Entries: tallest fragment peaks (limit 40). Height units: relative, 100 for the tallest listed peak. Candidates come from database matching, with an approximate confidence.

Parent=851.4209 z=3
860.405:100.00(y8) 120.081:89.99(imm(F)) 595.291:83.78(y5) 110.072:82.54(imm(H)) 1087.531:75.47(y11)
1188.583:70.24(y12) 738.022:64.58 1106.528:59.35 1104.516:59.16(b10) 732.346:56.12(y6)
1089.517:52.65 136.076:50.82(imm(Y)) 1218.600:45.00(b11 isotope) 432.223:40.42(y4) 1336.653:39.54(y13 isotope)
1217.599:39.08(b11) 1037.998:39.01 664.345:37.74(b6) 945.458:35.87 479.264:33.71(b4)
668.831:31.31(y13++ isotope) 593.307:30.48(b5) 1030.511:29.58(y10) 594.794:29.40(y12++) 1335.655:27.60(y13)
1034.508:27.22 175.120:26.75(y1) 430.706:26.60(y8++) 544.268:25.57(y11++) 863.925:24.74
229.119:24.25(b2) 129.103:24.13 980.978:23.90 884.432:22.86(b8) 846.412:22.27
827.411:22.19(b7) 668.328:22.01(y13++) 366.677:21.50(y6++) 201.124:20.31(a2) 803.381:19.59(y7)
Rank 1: DLIHNAYGYGLFTGGLGAHYGAER
Reliability: secure
PTMs: none
Error: +6.4 ppm
Bond coverage: 17 of 23
From protein: Phenylacetate-coenzyme A ligase (paaK-2, Q72BM0)
Stretches of unproven order: D1-L2, I3-H4, Y9-G10, G15-L16, G21-E23

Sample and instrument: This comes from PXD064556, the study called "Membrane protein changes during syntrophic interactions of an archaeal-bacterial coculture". Species listed for the study: Nitratidesulfovibrio vulgaris str. Hildenborough and Methanococcus maripaludis S2. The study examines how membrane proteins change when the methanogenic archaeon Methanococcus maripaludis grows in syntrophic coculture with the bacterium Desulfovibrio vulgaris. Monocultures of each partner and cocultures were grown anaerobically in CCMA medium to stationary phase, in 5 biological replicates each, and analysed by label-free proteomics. Sample details: material: whole cells; medium: CCMA medium, anaerobic, 37 °C; time: stationary phase. Protein cleavage by trypsin. The peptide ions were fragmented by HCD; the mass spectrometer was Orbitrap Exploris 480.